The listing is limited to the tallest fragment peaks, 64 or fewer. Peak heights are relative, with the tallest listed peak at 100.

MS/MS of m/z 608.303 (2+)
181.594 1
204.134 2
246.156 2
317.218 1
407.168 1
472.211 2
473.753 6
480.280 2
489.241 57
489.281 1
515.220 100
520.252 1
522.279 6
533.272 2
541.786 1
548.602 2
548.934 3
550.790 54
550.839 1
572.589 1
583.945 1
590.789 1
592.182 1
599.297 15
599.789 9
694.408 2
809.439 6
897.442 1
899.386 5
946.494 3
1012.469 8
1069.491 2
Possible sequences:
- DGPHDTIYIGK (0.99)
Chemical formula: C54H82N14O18
Calculated monoisotopic mass: 1214.5932 Da
Share of listed intensity explained: 41%
Cleavages seen: 9 of 10
Interpreted peaks:
* 204.134 = y2
* 317.218 = y3
* 407.168 = b4
* 473.753 = y8(2+)
* 480.280 = y4
* 522.279 = y9(2+)
* 541.786 = y10-H2O(2+)
* 550.790 = y10(2+)
* 599.297 = prec-H2O(2+)
* 599.789 = prec-NH3(2+)
* 694.408 = y6
* 809.439 = y7
* 899.386 = b8
* 946.494 = y8
* 1012.469 = b9
* 1069.491 = b10

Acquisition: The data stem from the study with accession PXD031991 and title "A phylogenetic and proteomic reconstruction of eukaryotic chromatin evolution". Protein cleavage by trypsin. Acquisition: CID on Orbitrap Fusion Lumos.